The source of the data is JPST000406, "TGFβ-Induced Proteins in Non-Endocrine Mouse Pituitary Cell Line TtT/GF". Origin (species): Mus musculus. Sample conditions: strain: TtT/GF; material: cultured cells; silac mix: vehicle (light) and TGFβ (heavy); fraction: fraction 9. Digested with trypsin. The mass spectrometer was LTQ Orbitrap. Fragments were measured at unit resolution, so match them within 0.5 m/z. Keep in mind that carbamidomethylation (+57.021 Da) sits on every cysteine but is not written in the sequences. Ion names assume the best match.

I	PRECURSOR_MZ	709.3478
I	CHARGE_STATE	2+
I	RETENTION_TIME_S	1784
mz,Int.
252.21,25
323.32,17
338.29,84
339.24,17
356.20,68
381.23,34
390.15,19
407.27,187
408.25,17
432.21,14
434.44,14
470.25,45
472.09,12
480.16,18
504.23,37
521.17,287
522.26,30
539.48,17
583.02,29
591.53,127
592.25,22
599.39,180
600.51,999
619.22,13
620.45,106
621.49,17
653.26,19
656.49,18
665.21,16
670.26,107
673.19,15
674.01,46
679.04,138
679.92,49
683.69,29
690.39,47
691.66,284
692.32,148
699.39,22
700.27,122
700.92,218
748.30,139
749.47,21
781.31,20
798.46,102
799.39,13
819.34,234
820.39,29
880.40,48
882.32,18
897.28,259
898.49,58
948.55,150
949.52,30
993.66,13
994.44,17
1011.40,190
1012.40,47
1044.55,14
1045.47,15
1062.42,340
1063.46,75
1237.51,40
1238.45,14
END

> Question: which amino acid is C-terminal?
Arginine [R].

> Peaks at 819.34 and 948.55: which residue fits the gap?
A residue mass of 129.04, that of glutamate (E), matches the observed gap of 129.21.

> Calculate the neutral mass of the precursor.
Taking the proton mass 1.00728 off the m/z and then multiplying by 2 gives 1416.681 Da.

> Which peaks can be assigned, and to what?
b3-H2O at 338.29, b3 at 356.20, y3 at 407.27, y3 13C at 408.25, b4 at 470.25, y4-NH3 at 504.23, y4 at 521.17, y4 13C at 522.26, y10-H2O²⁺ at 591.53, b5 at 599.39, y10²⁺ at 600.51, y5 at 620.45, y5 13C at 621.49, b6 at 670.26, y11²⁺ at 674.01, precursor-H2O²⁺ at 700.27, y6 at 748.30, y6 13C at 749.47, b7 at 798.46, b7 13C at 799.39, y7 at 819.34, y7 13C at 820.39, b8-NH3 at 880.40, b8 at 897.28, y8 at 948.55, y8 13C at 949.52, b9 at 1011.40, b9 13C at 1012.40, y9 at 1062.42, y9 13C at 1063.46, b11 at 1237.51, b11 13C at 1238.45

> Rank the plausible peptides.
AFHNEAQVNPER(+6.02)
Reliability: 99%

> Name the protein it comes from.
T-complex protein 1 subunit alpha (Tcp1, P11983), residues 469 to 480.